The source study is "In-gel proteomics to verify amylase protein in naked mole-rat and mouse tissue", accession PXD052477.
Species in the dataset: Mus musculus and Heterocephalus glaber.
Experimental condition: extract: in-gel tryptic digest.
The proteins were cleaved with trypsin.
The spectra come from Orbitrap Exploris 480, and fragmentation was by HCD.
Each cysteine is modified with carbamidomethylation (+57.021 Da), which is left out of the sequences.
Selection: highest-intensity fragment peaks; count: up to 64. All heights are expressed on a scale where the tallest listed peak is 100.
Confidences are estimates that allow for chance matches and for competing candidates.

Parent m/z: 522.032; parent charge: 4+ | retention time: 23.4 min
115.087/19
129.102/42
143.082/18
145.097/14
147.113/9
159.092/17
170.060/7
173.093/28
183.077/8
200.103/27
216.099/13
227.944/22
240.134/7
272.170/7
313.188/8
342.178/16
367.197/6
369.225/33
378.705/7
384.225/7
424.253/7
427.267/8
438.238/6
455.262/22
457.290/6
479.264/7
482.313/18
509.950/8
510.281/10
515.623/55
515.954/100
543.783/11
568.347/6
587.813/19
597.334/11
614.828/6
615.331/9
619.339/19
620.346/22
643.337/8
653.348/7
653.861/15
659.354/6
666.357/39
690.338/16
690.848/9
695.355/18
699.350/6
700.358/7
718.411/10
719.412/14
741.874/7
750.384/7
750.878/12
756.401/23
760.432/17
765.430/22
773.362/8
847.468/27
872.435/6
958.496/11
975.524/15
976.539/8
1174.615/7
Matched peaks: 147.113 (y1); 760.432 (y7); 847.468 (y8); 975.524 (y9); 1174.615 (y11); 587.813 (y11 2+); 695.355 (y13 2+); 143.082 (b2); 342.178 (b4); 455.262 (b5); 568.347 (b6); 129.102 (y1-H2O); 958.496 (y9-NH3); 479.264 (y9-H2O 2+); 543.783 (y10-NH3 2+); 750.384 (y14-H2O 2+); 750.878 (y14-NH3 2+); 438.238 (b5-NH3); 765.430 (b8-H2O); 115.087 (a2); 427.267 (a5); 216.099 (int(SGA)); 313.188 (int(AQL)); 384.225 (int(AAQL))
Hits:
#1 AAAQLLQSQAQQSGAQQTKK, 99%
Mods: none; Molecular formula: C86H149N29O31; Precursor neutral mass: 2084.099 Da; Order not fixed by the main ion series: A3-Q4, S8-Q9, A10-Q11, G14-K19